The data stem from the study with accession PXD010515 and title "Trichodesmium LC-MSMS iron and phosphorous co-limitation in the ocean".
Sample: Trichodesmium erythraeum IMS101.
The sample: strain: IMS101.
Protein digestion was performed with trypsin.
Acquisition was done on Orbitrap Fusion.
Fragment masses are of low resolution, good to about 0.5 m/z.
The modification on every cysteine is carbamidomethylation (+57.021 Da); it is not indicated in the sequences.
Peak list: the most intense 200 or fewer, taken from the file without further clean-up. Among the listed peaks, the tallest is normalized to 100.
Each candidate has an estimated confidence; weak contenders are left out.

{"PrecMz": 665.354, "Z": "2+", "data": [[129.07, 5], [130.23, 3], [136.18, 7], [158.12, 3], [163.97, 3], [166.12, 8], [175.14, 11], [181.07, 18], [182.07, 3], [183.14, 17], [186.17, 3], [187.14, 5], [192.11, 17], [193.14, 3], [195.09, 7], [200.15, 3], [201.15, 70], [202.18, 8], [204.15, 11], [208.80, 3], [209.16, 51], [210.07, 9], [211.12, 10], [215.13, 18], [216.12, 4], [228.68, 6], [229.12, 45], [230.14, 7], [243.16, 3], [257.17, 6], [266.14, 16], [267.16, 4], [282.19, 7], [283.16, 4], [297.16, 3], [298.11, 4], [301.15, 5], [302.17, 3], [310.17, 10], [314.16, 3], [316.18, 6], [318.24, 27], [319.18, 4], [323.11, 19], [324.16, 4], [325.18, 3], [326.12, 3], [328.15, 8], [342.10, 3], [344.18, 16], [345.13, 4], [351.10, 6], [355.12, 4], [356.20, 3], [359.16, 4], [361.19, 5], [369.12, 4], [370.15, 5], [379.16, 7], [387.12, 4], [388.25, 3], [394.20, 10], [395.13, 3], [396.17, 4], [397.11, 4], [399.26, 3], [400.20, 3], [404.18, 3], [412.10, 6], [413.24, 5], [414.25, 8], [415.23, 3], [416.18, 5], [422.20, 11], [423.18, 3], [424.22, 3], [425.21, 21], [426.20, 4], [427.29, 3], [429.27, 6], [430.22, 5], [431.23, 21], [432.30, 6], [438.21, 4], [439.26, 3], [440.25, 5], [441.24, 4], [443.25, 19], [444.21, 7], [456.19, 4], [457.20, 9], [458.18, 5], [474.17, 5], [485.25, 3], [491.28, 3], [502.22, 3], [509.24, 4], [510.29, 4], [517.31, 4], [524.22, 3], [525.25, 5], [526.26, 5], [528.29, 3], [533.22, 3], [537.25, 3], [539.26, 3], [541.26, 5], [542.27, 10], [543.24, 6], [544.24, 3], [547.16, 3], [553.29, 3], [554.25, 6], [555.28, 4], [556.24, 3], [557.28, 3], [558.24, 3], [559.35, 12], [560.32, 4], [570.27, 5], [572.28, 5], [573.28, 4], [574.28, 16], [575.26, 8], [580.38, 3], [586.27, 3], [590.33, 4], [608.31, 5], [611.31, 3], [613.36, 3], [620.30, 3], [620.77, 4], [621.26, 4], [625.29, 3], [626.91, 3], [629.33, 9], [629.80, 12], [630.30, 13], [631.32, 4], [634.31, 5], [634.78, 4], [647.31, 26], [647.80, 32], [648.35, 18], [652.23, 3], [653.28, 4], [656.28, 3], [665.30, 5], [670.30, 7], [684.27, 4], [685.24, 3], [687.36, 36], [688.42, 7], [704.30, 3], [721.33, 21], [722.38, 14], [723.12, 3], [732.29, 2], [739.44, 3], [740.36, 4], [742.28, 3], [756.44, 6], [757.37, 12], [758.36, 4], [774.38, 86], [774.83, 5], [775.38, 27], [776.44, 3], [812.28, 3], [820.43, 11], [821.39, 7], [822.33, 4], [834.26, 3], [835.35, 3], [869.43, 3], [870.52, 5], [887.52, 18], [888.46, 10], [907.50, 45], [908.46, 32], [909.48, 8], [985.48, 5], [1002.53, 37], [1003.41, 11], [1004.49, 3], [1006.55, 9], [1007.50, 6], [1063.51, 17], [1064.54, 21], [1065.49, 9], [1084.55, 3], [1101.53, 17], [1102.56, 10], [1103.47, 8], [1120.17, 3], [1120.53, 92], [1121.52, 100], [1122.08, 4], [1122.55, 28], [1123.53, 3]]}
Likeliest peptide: EVVDISGAQLNGK, 99%
Modifications: none
Molecular formula: C56H96N16O21
Share of listed intensity explained: 31%
Taxon: Trichodesmium erythraeum
Neutral mass: 1328.693 Da
Residues the ladder does not order: E1-V2, G12-K13
Fragment matches: a2+ (201.15), y2+ (204.15), b2-H2O+ (211.12), b2+ (229.12), b3-H2O+ (310.17), y3+ (318.24), b3+ (328.15), y7++ (344.18), b4-H2O+ (425.21), b4-H2O+ isotope (426.20), y4+ (431.23), y4+ isotope (432.30), b4+ (443.25), b4+ isotope (444.21), a5+ (528.29), y5-NH3+ or y11-H2O++ (542.27), y5+ (559.35), y5+ isotope (560.32), b6-H2O+ (625.29), y6+ (630.30), y6+ isotope (631.32), y7+ (687.36), y7+ isotope (688.42), y8-H2O+ (756.44), y8-NH3+ (757.37), y8-NH3+ isotope (758.36), y8+ (774.38), y9+ (887.52), y9+ isotope (888.46), y10+ (1002.53), y10+ isotope (1003.41), y11+ (1101.53), y11+ isotope (1102.56)